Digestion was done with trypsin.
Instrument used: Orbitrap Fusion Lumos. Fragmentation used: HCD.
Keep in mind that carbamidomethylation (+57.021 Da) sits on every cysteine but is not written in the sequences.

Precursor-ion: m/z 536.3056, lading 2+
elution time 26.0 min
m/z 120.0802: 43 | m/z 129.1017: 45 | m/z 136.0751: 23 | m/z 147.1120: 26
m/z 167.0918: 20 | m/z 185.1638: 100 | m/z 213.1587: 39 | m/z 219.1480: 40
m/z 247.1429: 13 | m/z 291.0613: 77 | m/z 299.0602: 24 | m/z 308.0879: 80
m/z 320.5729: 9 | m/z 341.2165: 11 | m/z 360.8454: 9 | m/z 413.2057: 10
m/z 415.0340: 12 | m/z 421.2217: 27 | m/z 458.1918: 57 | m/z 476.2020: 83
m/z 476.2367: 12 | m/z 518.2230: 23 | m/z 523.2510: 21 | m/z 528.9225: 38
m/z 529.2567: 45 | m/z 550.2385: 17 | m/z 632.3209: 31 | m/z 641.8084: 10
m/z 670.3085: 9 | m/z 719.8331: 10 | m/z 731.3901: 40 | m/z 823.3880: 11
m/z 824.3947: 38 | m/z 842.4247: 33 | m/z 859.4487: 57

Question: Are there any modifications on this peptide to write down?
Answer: No, nothing to report.

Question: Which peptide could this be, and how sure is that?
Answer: IVQVDQELK
Estimated probability: 99%

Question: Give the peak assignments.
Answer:
y_1-H2O	129.10
y_1	147.11
a_2	185.16
b_2	213.16
b_3	341.22
y_7-H2O(2+)	421.22
y_5	632.32
y_6	731.39
y_7-NH3	842.42
y_7	859.45

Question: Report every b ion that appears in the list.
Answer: b2 and b3.